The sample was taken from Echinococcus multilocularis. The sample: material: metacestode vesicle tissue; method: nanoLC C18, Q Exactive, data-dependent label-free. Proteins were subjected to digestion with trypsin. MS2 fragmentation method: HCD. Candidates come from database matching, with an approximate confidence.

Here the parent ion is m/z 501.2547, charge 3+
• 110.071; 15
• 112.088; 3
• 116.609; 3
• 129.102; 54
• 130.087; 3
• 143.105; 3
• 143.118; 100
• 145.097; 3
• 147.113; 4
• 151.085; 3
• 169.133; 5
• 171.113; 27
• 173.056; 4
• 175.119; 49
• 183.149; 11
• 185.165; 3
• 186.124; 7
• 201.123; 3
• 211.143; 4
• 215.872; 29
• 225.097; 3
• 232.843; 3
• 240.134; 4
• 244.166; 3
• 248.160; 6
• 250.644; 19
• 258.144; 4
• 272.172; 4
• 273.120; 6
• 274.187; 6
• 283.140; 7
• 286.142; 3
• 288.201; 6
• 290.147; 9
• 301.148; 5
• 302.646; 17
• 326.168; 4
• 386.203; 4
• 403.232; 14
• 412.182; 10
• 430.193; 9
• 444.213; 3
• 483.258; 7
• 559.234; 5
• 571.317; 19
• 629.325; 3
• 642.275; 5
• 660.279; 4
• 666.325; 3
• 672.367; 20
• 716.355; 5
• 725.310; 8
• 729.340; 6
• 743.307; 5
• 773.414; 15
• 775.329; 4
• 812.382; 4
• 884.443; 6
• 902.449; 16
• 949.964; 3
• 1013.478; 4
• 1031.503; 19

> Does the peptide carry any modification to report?
No modifications to list.

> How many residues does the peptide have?
It contains 14 residues.

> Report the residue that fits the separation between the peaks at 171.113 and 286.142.
The two peaks differ by 115.029; this matches aspartate (D), residue mass 115.027.

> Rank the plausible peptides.
AVDGKEETTAPIDR [almost certain, 99%]

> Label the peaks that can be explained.
imm(R-NH3)	112.088
a2	143.118
b2	171.113
internal DG	173.056
y1	175.119
internal PI-CO	183.149
internal GK	186.124
internal PI	211.143
y4^2	250.644
a3	258.144
y2-NH3	273.120
b3	286.142
y2	290.147
internal DGK	301.148
internal PID	326.168
y3-NH3	386.203
y3	403.232
internal DGKE	430.193
y4-NH3	483.258
y5	571.317
y12^2	666.325
y6	672.367
b7	729.340
y7	773.414
b8-H2O	812.382
y8-H2O	884.443
y8	902.449
y9-H2O	1013.478
y9	1031.503